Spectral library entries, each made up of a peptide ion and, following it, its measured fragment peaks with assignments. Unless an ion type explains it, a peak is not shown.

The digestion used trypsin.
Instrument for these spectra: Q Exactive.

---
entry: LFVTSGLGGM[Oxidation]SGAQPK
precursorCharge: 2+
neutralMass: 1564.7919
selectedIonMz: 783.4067
masses: [147.113, 233.165, 244.165, 261.160, 330.181, 348.191, 355.197, 360.227, 443.263, 461.276, 500.284, 530.296, 587.316, 595.282, 605.329, 727.373, 791.372, 848.390, 897.480, 954.501, 961.477, 1018.499, 1041.532, 1105.530, 1142.583, 1206.578, 1241.646, 1305.652]
heights: [20, 74, 37, 100, 8, 8, 8, 12, 6, 4, 9, 3, 20, 3, 6, 14, 19, 85, 15, 26, 13, 36, 23, 40, 29, 46, 9, 14]
annotation: ["y1", "a2", "y2", "b2", "internal FVT-H2O", "internal FVT", "y3-NH3", "b3", "y4", "b4", "y5", "b5-H2O", "y6", "y13-NH3(2+)", "b6", "y8-CH4SO", "y8", "y9", "y10-CH4SO", "y11-CH4SO", "y10", "y11", "y12-CH4SO", "y12", "y13-CH4SO", "y13", "y14-CH4SO", "y14"]
Match probability: 0.99

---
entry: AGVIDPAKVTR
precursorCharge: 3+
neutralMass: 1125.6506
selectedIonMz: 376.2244
masses: [141.102, 157.097, 169.097, 175.119, 183.113, 185.164, 201.123, 213.159, 229.118, 276.166, 287.687, 297.190, 336.213, 385.211, 393.726, 396.259, 450.267, 499.802, 503.329, 528.312, 574.366, 654.391, 671.419, 768.438, 786.445, 899.530]
heights: [10, 8, 8, 24, 6, 14, 8, 4, 9, 5, 4, 4, 100, 2, 18, 2, 13, 2, 22, 10, 24, 4, 87, 1, 27, 8]
annotation: ["internal PA-CO", "internal GV", "internal PA", "y1", "internal VT-H2O", "internal VI-CO", "internal VT", "internal VI", "internal ID", "y2", "y5(2+)", "internal PAK", "y6(2+)", "y7-NH3(2+)", "y7(2+)", "internal PAKV", "y8(2+)", "y9(2+)", "y4", "y10(2+)", "y5", "y6-NH3", "y6", "y7-H2O", "y7", "y8"]
Match probability: 0.99